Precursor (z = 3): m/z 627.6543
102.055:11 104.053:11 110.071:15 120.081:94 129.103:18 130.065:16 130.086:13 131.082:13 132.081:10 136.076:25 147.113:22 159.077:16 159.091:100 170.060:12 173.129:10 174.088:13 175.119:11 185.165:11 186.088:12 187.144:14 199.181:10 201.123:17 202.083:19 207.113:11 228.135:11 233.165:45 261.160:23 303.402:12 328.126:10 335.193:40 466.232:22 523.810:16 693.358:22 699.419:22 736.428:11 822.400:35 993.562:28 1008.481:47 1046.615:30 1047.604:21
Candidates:
1. NSGSLSLTLWENLMSTK: 90%
PTMs: none | Formula: C81H133N21O28S | Precursor mass error: +3.2 ppm | Matched intensity: 43% | Bond coverage: 7 of 16 | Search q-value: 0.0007 | Protein match: Protein LEG1 homolog (Leg1, Q8C6C9) | Location: 303-319 | Precursor neutral mass: 1879.941 Da
Fragment assignments:
ion	m/z
imm(E)	102.055
imm(M)	104.053
y(1)-H2O	129.103
y(1)-NH3	130.086
y(1)	147.113
y(3)-H2O++	159.091
a(2)	174.088
b(2)	202.083
b(4)-H2O	328.126
y(3)	335.193
y(4)	466.232
y(6)	693.358
y(7)	822.400
y(8)	1008.481

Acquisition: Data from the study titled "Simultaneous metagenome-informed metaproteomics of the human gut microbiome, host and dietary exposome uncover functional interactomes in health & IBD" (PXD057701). Organisms in this study: Homo sapiens and Mus musculus. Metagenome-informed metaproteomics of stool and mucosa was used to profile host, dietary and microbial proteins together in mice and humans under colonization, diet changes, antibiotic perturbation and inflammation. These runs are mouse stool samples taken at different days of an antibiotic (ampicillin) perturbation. The protein sample was treated with trypsin for digestion. The fragmentation method was HCD.